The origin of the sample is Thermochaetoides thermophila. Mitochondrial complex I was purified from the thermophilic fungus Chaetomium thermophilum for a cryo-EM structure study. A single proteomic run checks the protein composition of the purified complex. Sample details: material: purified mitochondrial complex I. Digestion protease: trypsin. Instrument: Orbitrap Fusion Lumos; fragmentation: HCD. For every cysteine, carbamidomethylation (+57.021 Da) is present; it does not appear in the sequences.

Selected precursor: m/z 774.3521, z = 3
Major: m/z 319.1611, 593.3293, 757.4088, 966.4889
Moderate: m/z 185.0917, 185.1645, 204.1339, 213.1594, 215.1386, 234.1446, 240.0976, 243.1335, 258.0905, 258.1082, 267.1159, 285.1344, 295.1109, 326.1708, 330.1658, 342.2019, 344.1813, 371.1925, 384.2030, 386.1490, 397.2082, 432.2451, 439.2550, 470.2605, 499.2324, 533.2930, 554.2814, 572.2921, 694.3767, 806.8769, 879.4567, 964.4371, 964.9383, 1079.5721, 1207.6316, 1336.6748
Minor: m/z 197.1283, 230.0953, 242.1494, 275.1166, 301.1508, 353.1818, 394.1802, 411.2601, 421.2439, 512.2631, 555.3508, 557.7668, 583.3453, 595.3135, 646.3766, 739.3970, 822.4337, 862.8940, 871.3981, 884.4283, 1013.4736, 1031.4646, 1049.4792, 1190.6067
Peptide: MYVWEPTHYPDNDRDNIR [90%]
Modifications: none
Chemical formula: C102H145N29O32S
Mass error: +0.6 ppm
Share of listed intensity explained: 11%
Bond coverage: 5 of 17
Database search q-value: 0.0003
Neutral mass: 2320.034 Da
Stretches of unproven order: M1-Y2, P6-Y9, P10-R18
Marked peaks: 557.7668 -> y9^2 | 806.8769 -> y13^2 | 871.3981 -> y14^2 | 964.4371 -> y15^2 | 295.1109 -> b2 | 394.1802 -> b3 | 884.4283 -> y7-H2O | 267.1159 -> a2 | 964.9383 -> y15^2+i